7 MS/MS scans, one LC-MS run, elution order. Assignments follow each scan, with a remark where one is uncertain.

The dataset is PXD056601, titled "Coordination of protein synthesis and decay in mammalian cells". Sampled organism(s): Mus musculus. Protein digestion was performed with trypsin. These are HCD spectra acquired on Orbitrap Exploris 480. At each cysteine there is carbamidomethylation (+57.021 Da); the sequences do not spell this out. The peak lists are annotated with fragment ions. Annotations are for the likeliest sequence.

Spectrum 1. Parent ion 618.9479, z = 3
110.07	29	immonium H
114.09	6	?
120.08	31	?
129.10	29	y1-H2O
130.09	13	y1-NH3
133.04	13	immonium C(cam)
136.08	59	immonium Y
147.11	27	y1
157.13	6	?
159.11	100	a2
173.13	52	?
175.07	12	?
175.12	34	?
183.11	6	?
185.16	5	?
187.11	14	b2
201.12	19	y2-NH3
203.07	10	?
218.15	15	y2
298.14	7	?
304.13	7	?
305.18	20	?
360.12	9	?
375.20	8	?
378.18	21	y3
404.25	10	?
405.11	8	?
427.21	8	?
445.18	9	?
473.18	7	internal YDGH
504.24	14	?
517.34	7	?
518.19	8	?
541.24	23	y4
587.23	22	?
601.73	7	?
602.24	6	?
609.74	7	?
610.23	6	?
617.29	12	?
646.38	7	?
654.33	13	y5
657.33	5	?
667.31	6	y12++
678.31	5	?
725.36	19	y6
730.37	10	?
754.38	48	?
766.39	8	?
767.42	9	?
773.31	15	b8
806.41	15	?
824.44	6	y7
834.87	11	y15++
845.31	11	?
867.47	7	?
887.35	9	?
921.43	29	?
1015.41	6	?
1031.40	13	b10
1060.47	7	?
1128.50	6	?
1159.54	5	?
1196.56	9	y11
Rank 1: SVYDGHGGEEVALYCAK
Est. probability: 0.99
Modifications: only the fixed ones | Bonds covered: 11 of 16 | Measured neutral mass: 1853.822 Da

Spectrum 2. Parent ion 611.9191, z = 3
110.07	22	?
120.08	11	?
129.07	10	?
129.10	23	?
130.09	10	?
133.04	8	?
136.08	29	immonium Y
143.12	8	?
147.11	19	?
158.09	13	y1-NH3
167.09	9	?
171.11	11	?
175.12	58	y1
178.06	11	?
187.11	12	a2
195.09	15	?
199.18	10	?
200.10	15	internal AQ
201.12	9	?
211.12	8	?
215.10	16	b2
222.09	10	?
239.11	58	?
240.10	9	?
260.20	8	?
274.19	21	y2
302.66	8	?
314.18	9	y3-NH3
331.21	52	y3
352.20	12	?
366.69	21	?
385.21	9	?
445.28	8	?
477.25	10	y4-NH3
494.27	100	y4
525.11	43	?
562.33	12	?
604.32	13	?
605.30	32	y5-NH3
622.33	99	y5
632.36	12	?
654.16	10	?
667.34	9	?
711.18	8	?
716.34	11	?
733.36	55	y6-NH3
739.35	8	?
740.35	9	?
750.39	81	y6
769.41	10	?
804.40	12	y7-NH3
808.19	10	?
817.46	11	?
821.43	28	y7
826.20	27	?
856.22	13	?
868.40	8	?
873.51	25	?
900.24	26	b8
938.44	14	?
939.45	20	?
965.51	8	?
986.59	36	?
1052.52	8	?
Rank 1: VDATEESDLAQQYGVR plus an iron(III) ion in place of three protons (+52.911 Da), site not determined
Est. probability: 0.90
Measured neutral mass: 1832.735 Da

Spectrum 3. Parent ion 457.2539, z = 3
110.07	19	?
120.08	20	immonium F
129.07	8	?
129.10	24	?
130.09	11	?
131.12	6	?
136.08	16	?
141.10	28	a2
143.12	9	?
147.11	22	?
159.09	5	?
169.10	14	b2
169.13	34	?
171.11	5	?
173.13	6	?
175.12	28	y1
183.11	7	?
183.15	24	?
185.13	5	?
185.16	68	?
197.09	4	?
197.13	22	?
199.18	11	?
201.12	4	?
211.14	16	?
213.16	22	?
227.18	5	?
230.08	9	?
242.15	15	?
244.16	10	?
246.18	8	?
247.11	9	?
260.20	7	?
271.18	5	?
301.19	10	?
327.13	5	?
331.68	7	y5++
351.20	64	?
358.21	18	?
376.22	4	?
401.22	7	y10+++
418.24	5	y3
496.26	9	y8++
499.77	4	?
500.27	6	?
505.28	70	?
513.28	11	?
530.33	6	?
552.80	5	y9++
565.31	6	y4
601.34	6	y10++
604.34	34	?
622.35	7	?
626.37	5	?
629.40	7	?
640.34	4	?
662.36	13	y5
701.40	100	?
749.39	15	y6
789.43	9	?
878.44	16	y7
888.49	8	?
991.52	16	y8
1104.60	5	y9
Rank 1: PAPLLESPFKDR
Est. probability: 0.99
Modifications: none | Bonds covered: 9 of 11 | Measured neutral mass: 1368.740 Da

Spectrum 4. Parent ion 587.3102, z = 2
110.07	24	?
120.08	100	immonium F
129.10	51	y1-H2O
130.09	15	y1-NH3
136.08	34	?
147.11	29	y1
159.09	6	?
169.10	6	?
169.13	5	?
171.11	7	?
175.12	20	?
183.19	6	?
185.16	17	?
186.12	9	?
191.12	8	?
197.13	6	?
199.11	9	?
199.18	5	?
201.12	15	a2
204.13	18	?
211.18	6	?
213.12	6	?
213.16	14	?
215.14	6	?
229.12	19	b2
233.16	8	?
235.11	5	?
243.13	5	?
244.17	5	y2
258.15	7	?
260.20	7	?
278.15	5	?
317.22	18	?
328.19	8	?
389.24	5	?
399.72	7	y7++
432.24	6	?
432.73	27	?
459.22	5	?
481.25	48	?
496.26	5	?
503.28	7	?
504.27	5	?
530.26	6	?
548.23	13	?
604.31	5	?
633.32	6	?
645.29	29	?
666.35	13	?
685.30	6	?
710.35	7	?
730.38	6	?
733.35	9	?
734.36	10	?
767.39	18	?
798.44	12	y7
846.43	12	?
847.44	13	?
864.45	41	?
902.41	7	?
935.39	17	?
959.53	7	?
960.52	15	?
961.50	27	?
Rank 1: LDFPELQSPK
Est. probability: 0.60
Measured neutral mass: 1172.606 Da

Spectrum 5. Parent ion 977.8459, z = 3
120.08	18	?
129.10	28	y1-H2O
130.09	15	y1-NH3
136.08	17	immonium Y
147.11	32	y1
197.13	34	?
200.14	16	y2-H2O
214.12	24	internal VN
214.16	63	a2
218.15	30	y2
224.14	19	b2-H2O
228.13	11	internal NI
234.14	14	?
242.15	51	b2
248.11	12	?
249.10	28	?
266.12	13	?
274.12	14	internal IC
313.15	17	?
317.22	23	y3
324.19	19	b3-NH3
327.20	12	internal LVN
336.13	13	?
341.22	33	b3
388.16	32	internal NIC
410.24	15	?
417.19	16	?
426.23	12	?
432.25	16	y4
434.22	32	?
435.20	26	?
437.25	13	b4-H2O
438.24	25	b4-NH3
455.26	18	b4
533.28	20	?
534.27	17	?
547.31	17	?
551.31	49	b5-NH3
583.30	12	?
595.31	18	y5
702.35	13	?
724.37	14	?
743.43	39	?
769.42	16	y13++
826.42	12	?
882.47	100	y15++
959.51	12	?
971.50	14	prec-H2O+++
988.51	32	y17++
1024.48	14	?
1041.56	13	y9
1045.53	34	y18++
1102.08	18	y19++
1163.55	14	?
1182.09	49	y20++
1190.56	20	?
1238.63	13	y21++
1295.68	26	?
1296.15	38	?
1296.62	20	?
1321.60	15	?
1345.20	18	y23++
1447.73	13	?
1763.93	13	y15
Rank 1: QLVNICINPDPEKRPDIAYVYDVAK via the M+1 peak
Est. probability: 0.99
Modifications: only the fixed ones | Bonds covered: 15 of 24 | Measured neutral mass: 2930.516 Da (M+1 peak)

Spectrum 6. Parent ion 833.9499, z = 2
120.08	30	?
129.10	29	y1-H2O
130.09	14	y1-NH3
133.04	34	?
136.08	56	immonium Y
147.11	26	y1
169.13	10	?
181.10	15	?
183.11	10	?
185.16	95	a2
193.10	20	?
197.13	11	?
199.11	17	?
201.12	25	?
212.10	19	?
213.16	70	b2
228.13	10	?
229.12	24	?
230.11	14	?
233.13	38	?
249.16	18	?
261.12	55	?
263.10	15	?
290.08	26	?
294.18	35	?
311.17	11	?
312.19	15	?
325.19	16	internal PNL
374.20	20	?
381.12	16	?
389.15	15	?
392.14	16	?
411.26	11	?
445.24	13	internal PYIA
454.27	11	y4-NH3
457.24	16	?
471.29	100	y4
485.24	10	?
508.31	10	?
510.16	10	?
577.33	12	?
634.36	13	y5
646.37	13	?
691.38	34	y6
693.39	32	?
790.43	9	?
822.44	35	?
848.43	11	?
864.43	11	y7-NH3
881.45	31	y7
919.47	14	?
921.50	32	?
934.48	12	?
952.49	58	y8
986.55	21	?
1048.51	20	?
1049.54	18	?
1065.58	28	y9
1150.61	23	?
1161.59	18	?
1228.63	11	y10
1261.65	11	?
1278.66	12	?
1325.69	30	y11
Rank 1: IVEPYIAW[Trp->Kynurenin]GYPNLK
Est. probability: 0.90
Modifications: oxidation to kynurenine on W8 | Bonds covered: 10 of 13 | Measured neutral mass: 1665.885 Da

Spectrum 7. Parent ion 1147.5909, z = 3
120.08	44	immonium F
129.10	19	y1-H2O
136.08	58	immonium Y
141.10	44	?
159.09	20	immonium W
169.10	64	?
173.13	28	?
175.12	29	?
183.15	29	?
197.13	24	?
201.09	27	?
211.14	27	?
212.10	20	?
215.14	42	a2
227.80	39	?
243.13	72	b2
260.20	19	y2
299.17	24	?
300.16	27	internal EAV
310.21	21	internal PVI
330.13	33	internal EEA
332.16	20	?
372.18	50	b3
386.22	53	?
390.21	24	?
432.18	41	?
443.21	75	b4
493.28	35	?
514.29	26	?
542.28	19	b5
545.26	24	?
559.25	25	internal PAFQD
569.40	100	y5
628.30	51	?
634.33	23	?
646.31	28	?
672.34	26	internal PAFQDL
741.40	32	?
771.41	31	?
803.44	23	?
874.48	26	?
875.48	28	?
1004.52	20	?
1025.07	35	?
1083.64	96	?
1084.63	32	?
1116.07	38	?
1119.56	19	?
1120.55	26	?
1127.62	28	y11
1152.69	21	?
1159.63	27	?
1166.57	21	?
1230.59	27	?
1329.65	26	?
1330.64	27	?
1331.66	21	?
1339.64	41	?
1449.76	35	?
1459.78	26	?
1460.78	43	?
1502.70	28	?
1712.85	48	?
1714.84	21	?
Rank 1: LEEAVPAFQDLVYGWTQHEVASVEGDPVILK via the M+1 peak
Est. probability: 0.60
Measured neutral mass: 3439.751 Da (M+1 peak)